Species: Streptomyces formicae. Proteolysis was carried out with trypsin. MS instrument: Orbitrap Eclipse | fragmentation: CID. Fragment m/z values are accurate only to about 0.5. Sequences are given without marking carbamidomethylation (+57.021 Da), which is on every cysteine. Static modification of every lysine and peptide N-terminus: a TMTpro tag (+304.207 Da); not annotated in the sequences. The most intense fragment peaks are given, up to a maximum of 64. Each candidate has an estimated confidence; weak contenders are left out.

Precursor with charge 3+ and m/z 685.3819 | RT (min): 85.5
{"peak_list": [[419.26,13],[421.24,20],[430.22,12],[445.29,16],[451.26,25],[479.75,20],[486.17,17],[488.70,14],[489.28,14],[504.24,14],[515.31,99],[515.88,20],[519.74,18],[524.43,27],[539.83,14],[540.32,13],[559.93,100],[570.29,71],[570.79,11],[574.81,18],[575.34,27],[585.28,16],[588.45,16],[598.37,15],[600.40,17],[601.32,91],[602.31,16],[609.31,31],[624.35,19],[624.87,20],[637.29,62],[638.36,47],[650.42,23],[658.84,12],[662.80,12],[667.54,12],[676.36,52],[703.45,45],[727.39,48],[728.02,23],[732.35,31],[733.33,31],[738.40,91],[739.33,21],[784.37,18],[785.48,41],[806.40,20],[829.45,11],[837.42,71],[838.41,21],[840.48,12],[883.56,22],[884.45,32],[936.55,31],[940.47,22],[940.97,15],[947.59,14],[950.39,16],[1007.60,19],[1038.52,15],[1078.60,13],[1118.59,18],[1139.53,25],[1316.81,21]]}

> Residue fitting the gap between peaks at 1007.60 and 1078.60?
The gap is 71.00, which matches alanine (A), residue mass 71.04.

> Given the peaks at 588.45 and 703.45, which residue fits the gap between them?
That is a gap of 115.00, so it matches aspartate (D) (residue mass 115.03).

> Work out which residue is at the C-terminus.
Arginine, symbol R.

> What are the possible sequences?
ALVDWSAAVVHPSLER (prob. 0.99)

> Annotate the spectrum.
601.32 y5
738.40 y6
837.42 y7
419.26 y7++
936.55 y8
1007.60 y9
1078.60 y10
539.83 y10++
676.36 y12++
489.28 b2
588.45 b3
703.45 b4
1118.59 b8
559.93 b8++
609.31 b9++
1316.81 b10
658.84 b10++
727.39 b11++
940.47 b15++
667.54 y12-H2O++
600.40 b9-H2O++
504.24 y4 or y9++
602.31 y5 iso1
739.33 y6 iso1
838.41 y7 iso1